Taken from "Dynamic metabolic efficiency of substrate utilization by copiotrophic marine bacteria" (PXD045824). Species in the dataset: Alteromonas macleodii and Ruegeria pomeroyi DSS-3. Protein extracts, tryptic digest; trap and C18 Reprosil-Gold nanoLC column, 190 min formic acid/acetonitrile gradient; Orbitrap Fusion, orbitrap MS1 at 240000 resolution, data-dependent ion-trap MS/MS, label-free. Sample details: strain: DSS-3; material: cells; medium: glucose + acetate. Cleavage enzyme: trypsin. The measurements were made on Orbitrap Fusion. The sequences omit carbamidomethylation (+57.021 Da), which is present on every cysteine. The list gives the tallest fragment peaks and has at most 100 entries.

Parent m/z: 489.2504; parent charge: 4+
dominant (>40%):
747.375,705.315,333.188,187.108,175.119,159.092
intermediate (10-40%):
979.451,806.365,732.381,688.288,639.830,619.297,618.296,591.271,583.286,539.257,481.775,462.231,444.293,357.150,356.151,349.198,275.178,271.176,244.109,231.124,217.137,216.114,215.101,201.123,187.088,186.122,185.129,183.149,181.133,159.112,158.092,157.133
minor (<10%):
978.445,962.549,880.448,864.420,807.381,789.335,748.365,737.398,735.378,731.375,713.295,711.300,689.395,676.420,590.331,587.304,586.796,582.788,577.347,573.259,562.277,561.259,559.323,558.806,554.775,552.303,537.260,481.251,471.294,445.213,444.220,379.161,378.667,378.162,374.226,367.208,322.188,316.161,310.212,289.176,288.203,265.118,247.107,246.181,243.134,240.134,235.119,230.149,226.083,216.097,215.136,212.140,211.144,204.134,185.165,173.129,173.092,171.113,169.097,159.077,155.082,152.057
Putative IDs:
#1 TKHPIVATNWTNEEGTR (very high)
Chemical formula: C84H132N26O28
Mass error: +1.1 ppm
Share of listed intensity explained: 31%
Bonds covered: 12 of 16
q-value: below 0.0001
Neutral mass: 1952.972 Da
Residues the ladder does not order: T1-K2, P4-I5, T8-N9, G15-T16
Fragment assignments: {"y1": 175.119, "y3": 333.188, "y4": 462.231, "y5": 591.271, "y6": 705.315, "y7": 806.365, "b2": 230.149, "b3": 367.208, "b5": 577.347, "b5^2+": 289.176, "b6": 676.420, "b7^2+": 374.226, "b9": 962.549, "b9^2+": 481.775, "y1-NH3": 158.092, "y3-NH3": 316.161, "y4-H2O": 444.220, "y5-H2O": 573.259, "y6-NH3": 688.288, "y7-NH3": 789.335, "b2-H2O": 212.140, "b3-H2O": 349.198, "internal PIV": 310.212, "imm W": 159.092}